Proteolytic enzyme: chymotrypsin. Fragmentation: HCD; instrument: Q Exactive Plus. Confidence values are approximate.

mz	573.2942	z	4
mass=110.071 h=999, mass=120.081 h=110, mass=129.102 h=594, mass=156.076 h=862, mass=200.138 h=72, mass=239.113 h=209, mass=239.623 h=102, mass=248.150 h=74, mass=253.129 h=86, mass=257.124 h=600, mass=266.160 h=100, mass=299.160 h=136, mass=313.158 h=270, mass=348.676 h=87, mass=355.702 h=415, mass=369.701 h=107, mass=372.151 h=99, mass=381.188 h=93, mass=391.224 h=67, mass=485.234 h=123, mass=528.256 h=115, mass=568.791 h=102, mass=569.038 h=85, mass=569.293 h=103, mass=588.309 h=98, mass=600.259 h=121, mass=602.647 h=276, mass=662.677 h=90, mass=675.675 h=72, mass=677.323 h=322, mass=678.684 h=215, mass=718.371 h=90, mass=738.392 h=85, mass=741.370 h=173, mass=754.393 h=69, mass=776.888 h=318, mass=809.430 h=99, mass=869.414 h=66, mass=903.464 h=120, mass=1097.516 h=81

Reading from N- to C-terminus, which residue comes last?
H = histidine.

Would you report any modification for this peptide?
Nope.

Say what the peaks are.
{"110.071": "immonium H", "156.076": "y1", "257.124": "y2", "677.323": "y12++", "776.888": "y14++", "602.647": "b16+++", "313.158": "b5++", "678.684": "b18+++", "239.113": "y2-H2O", "741.370": "y13++", "485.234": "y4", "600.259": "y5", "903.464": "b16++", "528.256": "b4", "120.081": "immonium F", "369.701": "b6++", "569.293": "precursor-NH3++++ M+1", "568.791": "precursor-H2O++++", "266.160": "b2", "809.430": "b7", "372.151": "y3", "588.309": "y16+++", "381.188": "b3", "718.371": "y19+++", "569.038": "precursor-NH3++++", "738.392": "b6", "248.150": "b2-H2O", "200.138": "int AK", "675.675": "y18+++"}

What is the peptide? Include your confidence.
HKDFPIAKGERQSPVDIDTH
How sure: 0.99

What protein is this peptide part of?
Carbonic anhydrase 2 (CA2, P00918), residues 17 to 36.

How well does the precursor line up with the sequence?
Against the calculated m/z of 573.2948, the error is -1.1 ppm.

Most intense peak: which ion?
The ion immonium H accounts for m/z 110.071: the immonium ion of histidine.

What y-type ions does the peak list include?
y1, y2, y3, y4, y5, y12, y13, y14, y16, y18 and y19.